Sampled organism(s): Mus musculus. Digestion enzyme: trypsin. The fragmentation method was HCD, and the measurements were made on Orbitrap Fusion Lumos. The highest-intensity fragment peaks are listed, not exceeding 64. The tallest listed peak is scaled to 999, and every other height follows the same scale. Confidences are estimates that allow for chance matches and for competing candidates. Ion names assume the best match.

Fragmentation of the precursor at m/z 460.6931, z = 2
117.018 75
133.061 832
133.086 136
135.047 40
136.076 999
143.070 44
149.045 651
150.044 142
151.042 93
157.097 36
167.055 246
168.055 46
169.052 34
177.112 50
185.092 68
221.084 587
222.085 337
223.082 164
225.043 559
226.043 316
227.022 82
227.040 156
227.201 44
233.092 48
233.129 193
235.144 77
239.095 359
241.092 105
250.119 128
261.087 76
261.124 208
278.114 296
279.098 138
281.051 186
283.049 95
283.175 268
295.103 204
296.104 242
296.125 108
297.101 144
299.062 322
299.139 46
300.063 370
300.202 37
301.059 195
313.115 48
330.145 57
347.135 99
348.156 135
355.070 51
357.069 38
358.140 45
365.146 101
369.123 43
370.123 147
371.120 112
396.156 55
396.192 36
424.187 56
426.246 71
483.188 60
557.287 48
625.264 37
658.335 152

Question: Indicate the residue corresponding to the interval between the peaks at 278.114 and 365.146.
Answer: The interval measures 87.032 and matches serine (S), residue mass 87.032.

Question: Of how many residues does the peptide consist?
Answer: The peptide is 7 residues long.

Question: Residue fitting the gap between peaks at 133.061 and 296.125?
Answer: Taking the difference yields 163.064, in agreement with tyrosine (Y), residue mass 163.063.

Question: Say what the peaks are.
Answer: 133.061 (y1) | 136.076 (Imm-Y) | 250.119 (a2) | 261.087 (b2-NH3) | 278.114 (b2) | 279.098 (y2-NH3) | 296.125 (y2) | 330.145 (int(YSP-H2O)) | 347.135 (b3-H2O) | 348.156 (int(YSP)) | 365.146 (b3) | 424.187 (int(PYY)) | 625.264 (b5)

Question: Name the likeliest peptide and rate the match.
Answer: NYSPYYN
Est. probability: 85%

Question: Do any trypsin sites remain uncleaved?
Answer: No missed sites.

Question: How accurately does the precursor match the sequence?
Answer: Expected m/z 460.6929; deviation +0.5 ppm.